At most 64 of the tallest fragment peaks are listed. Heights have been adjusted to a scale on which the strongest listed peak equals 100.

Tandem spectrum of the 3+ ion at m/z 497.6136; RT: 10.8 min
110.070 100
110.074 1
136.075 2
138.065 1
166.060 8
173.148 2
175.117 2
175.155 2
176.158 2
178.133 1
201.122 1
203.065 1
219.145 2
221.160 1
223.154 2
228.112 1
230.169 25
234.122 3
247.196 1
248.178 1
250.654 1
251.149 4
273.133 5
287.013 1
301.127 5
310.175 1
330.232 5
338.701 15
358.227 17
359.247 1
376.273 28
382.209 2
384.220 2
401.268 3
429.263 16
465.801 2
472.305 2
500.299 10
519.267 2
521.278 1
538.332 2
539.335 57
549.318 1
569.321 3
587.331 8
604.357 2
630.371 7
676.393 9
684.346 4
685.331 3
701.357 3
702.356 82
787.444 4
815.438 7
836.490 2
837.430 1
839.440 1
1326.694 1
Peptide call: [+229.1629]-QAASDIHYK[+229.1629] - firm
Modified residues: a TMT 6/10/11-plex tag on the N-terminus and a TMT 6/10/11-plex tag on K9
Mass error: -7.0 ppm
Matched intensity: 87%
Bonds covered: 8 of 8
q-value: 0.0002
Order not fixed by the main ion series: none
Assignments:
110.070 100 imm(H)
110.074 1 ?
136.075 2 imm(Y)
138.065 1 ?
166.060 8 ?
173.148 2 ?
175.117 2 ?
175.155 2 ?
176.158 2 ?
178.133 1 ?
201.122 1 ?
203.065 1 internal SD
219.145 2 ?
221.160 1 ?
223.154 2 internal IH-28
228.112 1 ?
230.169 25 whole tag
234.122 3 ?
247.196 1 ?
248.178 1 ?
250.654 1 ?
251.149 4 internal IH
273.133 5 internal HY-28
287.013 1 ?
301.127 5 internal HY
310.175 1 ?
330.232 5 a1
338.701 15 y3^2
358.227 17 b1
359.247 1 y1-17
376.273 28 y1
382.209 2 ?
384.220 2 ?
401.268 3 a2
429.263 16 b2
465.801 2 ?
472.305 2 a3
500.299 10 b3
519.267 2 ?
521.278 1 ?
538.332 2 ?
539.335 57 y2
549.318 1 ?
569.321 3 b4-18
587.331 8 b4
604.357 2 ?
630.371 7 ?
676.393 9 y3
684.346 4 b5-18
685.331 3 b5-17
701.357 3 ?
702.356 82 b5
787.444 4 a6
815.438 7 b6
836.490 2 ?
837.430 1 ?
839.440 1 ?
1326.694 1 ?

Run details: Protease: trypsin. Fragmentation was carried out by HCD.